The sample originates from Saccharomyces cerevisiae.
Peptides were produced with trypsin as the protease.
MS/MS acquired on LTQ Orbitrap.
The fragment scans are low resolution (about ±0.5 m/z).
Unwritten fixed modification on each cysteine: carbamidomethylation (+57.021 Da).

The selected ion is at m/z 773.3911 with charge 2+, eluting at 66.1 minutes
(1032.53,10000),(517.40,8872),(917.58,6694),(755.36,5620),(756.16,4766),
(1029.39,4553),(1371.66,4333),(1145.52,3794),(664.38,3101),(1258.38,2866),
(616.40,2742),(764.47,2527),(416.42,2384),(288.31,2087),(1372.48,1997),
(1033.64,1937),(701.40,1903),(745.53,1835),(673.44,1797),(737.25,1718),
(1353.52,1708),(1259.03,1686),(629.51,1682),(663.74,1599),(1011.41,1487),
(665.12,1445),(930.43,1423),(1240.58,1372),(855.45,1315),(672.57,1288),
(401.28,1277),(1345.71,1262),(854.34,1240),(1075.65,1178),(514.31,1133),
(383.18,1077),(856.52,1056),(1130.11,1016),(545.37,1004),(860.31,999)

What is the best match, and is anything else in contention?
SIAEIDGDEVTQIR
Confidence: near certain, 99%

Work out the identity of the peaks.
288.31 [y2]; 383.18 [b4-H2O]; 401.28 [b4]; 416.42 [y3]; 514.31 [b5]; 517.40 [y4]; 616.40 [y5]; 629.51 [b6]; 664.38 [y12-H2O++]; 673.44 [y12++]; 745.53 [y6]; 764.47 [parent-H2O++]; 860.31 [y7]; 917.58 [y8]; 930.43 [b9]; 1011.41 [b10-H2O]; 1029.39 [b10]; 1032.53 [y9]; 1033.64 [y9 M+1]; 1145.52 [y10]; 1240.58 [b12-H2O]; 1345.71 [y12]; 1371.66 [b13]; 1372.48 [b13 M+1]

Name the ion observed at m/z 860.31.
The m/z 860.31 peak is y7, meaning the last 7 residues (DEVTQIR), charge 1+.

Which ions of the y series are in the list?
y2, y3, y4, y5, y6, y7, y8, y9, y10 and y12.

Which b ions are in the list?
b4, b5, b6, b9, b10 and b13.